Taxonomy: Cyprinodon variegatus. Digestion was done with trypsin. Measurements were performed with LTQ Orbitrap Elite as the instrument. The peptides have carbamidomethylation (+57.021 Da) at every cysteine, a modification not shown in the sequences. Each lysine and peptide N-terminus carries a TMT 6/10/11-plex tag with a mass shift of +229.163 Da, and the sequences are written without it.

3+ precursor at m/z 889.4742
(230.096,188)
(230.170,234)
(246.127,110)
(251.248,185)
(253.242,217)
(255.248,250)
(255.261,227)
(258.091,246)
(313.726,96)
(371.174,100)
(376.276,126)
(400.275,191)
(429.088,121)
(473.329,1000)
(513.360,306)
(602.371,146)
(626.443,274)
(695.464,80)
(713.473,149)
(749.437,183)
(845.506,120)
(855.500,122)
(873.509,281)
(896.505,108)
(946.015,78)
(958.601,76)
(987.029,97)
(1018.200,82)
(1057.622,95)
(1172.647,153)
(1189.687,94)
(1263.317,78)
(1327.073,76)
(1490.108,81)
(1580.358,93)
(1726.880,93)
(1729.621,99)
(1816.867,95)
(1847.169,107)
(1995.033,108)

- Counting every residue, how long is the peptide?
  The peptide is 19 residues long.

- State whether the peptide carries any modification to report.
  Modifications to report: none.

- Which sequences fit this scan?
  GLLLSCIADNNPCIFFEPK
Estimated confidence: almost certain, 99%

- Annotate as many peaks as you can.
  internal-PC-CO (230.096), cleaved tag (230.170), internal-PC (258.091), internal-PCI (371.174), y1 (376.276), b2 (400.275), y2 (473.329), b3 (513.360), y3 (602.371), b4 (626.443), b5-H2O (695.464), b5 (713.473), y4 (749.437), a6 (845.506), b6-H2O (855.500), b6 (873.509), y5 (896.505), b8 (1057.622), b9 (1172.647)

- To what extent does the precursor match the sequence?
  Taking 889.4744 as the calculated m/z, the error equals -0.2 ppm.

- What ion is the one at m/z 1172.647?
  The ion b9 accounts for m/z 1172.647: the first 9 residues (GLLLSCIAD), charge 1+.

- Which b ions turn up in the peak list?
  b2, b3, b4, b5, b6, b8 and b9.

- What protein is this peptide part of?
  3-methyl-2-oxobutanoate dehydrogenase (2-methylpropanoyl-transferring) (A0A3Q2CKP8), residues 224 to 242.